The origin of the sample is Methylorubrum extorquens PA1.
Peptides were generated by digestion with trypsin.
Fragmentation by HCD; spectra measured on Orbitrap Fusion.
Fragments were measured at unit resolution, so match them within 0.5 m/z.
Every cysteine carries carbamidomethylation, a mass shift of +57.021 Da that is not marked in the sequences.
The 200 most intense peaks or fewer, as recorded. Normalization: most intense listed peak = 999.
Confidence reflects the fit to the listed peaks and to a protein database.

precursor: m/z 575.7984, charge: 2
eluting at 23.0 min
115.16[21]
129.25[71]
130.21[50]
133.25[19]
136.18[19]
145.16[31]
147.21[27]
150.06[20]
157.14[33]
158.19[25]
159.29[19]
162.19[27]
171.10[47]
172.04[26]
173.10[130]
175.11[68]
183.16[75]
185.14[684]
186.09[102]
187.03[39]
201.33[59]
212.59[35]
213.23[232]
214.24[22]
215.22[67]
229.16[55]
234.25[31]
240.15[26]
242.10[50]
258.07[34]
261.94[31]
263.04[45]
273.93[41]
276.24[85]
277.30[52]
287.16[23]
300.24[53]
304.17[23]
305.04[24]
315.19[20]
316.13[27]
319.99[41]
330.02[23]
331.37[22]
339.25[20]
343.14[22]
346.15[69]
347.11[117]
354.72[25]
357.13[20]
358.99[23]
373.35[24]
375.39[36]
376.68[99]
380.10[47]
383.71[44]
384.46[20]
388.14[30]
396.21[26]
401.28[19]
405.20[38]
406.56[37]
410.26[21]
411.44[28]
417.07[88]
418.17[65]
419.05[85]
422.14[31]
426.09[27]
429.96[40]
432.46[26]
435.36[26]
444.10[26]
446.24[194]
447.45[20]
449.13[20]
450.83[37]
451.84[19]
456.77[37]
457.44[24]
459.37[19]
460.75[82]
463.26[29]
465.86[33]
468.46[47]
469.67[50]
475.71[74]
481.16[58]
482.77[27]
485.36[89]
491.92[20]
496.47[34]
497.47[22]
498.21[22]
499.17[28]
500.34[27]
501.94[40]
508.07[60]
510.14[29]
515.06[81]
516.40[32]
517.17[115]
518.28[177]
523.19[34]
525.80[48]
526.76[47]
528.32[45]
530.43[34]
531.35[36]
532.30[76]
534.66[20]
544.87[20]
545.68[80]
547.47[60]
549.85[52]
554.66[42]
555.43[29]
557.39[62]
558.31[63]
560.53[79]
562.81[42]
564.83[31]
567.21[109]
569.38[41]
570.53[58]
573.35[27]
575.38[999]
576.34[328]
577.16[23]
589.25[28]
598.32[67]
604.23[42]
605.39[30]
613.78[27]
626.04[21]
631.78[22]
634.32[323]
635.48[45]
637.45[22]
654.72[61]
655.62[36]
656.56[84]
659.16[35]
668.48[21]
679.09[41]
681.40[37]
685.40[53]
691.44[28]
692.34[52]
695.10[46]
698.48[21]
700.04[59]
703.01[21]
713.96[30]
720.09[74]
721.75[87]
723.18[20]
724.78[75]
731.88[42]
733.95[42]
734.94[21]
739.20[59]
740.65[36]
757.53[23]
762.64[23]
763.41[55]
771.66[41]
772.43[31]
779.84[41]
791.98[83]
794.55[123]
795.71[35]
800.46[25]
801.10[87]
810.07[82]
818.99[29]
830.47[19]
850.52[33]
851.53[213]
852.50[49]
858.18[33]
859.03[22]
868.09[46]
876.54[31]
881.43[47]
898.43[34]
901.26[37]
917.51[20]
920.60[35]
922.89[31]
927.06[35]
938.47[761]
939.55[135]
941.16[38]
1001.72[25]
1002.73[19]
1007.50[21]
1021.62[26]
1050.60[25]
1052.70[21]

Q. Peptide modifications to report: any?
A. No modifications to list.

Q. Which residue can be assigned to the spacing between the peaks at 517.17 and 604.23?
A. The interval measures 87.06 and matches serine (S), residue mass 87.03.

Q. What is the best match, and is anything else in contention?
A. VLSGCSTAVTR
Match probability: 0.99
Other contenders: none close

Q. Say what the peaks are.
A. 938.47 y9, 185.14 a2, 634.32 y6, 213.23 b2, 851.53 y8, 446.24 y4, 939.55 y9 iso1, 794.55 y7, 517.17 b5, 276.24 y2, 175.11 y1, 300.24 b3, 852.50 y8 iso1, 635.48 y6 iso1, 604.23 b6, 795.71 y7 iso1

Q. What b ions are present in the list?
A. b2, b3, b5 and b6.

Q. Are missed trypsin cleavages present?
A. Count: 0.

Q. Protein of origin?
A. Glutamate and aspartate transporter subunit ATP-binding component of ABC superfamily (gltL, A0A2N9ALT5), residues 32 to 42 (other genes whose proteins hold it: 2).

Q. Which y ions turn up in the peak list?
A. y1, y2, y4, y6, y7, y8 and y9.